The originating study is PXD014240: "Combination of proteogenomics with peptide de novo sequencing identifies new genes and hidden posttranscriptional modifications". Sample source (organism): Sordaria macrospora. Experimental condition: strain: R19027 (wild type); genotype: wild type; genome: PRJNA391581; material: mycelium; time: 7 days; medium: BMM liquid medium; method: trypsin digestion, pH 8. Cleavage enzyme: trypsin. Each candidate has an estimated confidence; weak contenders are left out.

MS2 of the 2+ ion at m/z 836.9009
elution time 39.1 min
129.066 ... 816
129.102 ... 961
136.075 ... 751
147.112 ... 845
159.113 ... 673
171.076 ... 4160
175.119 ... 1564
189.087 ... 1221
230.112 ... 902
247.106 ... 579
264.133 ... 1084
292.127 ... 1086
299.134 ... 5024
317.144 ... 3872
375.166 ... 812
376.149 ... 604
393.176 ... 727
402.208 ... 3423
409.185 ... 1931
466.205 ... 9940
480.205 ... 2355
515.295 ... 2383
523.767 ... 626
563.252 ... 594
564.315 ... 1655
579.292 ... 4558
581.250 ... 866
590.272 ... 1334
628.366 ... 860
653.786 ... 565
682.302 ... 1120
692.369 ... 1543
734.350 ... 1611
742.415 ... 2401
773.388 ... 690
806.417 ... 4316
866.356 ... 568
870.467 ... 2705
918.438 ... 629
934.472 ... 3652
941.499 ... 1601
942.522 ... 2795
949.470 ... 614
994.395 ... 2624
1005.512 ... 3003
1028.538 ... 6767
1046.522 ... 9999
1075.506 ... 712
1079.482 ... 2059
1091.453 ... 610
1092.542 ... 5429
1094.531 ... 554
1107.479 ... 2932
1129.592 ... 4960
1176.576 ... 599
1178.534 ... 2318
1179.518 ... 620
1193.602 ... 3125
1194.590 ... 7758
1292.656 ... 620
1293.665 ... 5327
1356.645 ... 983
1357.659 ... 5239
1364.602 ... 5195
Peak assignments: 175.119 [y1 +R] | 409.185 [y3 +SM[Oxidation]] | 466.205 [y4 +G] | 579.292 [y5 +L] | 692.369 [y6 +L] | 806.417 [y7 +N] | 934.472 [y8 +Q] | 1005.512 [y9 +A] | 1092.542 [y10 +S] | 1193.602 [y11 +T] | 1356.645 [y12 +Y] | 189.087 [b2 +ST] | 317.144 [b3 +Q] | 480.205 [b4 +Y] | 581.250 [b5 +T] | 402.208 [y4-CH4SO] | 515.295 [y5-CH4SO] | 742.415 [y7-CH4SO] | 1028.538 [y10-CH4SO] | 1075.506 [y10-NH3] | 1129.592 [y11-CH4SO] | 1176.576 [y11-NH3] | 1292.656 [y12-CH4SO] | 734.350 [y13-NH3 2+] | 171.076 [b2-H2O] | 299.134 [b3-H2O] | 563.252 [b5-H2O] | 230.112 [internal TQ] | 264.133 [internal QY-CO] | 292.127 [internal QY] | 375.166 [internal TQY-H2O] | 393.176 [internal TQY] | 136.075 [imm Y]
Candidates, best first:
1. STQYTSAQNLLGSM[Oxidation]R | very high
Precursor mass error: -0.8 ppm; Matched intensity: 57%; Backbone bonds with an ion: 12 of 14; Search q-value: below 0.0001; Source protein: GRIP domain-containing protein (SMACR_06837, A0A8S8ZL06); Position in protein: 842-856; Precursor neutral mass: 1671.787 Da; Residues the ladder does not order: S1-T2, S13-M14
Probable second peptide in the scan: SVEM[Oxidation]HHEQLAQGVPGDNVGFNVK (3+, m/z 836.73): 147.112 [y1] | 564.315 [y5] | 949.470 [y9] | 994.395 [b8] | 1046.522 [y10] | 1107.479 [b9]